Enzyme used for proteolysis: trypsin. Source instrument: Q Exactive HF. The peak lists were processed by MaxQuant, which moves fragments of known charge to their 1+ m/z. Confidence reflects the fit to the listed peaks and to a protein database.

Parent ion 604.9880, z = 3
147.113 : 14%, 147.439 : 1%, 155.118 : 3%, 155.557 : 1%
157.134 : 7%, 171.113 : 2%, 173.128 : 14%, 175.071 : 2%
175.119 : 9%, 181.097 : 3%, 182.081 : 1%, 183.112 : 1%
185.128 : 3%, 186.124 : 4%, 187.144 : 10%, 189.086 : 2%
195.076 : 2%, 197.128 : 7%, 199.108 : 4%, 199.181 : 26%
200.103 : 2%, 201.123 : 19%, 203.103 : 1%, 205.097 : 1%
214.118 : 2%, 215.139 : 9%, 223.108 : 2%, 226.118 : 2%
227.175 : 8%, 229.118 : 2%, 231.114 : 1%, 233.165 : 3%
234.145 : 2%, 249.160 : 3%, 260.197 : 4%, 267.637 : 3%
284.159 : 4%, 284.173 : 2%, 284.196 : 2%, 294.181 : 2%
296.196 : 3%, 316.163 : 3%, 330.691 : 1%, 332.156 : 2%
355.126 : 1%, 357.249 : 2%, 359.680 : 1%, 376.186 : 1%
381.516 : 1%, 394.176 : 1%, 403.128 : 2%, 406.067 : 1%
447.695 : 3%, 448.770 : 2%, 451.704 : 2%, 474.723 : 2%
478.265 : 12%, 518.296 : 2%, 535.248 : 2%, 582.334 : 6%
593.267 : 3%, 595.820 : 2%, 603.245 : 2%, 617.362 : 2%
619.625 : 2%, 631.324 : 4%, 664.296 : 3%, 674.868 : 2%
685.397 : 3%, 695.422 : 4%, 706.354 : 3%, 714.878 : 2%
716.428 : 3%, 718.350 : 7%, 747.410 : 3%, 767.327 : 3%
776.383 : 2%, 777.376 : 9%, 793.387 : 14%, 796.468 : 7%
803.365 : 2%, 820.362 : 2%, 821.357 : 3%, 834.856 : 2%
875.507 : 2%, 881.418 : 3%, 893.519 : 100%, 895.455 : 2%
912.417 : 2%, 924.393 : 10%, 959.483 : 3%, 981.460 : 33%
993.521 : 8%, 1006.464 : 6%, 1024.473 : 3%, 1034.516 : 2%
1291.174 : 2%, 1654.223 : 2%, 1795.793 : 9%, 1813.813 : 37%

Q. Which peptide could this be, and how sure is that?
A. LSTVDM(ox)TGVPTLANLHK
Reliability: 0.99
Other possibilities: none

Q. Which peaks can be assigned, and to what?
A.
- y1, 147.113
- a2, 173.128
- b2-H2O, 183.112
- b2, 201.123
- b3-H2O, 284.159
- y2, 284.173
- y5, 582.334
- y6, 695.422
- y7, 796.468
- b8-H2O, 803.365
- y8-H2O, 875.507
- y8, 893.519